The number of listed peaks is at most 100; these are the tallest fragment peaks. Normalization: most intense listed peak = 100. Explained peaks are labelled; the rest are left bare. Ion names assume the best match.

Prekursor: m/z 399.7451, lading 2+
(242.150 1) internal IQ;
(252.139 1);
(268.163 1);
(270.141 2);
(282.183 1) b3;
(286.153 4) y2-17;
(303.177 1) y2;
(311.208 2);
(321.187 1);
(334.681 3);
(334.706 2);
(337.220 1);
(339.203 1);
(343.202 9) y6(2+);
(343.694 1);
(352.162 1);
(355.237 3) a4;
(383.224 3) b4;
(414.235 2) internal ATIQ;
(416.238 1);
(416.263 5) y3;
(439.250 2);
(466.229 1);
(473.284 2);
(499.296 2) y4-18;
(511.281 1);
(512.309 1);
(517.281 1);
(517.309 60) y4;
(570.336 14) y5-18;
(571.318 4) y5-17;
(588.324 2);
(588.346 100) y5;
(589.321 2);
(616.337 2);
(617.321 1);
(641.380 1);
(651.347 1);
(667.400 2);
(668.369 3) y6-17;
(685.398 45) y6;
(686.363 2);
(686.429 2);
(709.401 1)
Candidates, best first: {"LPATIQR": "possible, 50%", "IPATLQR": "possible, 50%"}
The sequence fits with Ile and with Leu.
Neutral mass: 797.476 Da

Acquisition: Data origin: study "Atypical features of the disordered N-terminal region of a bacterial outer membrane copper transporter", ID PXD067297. The biological material was derived from Caulobacter vibrioides NA1000. Conditions of this sample: strain: NA1000; medium: PYE. Digestion was done with trypsin. The peptides were measured on timsTOF Pro.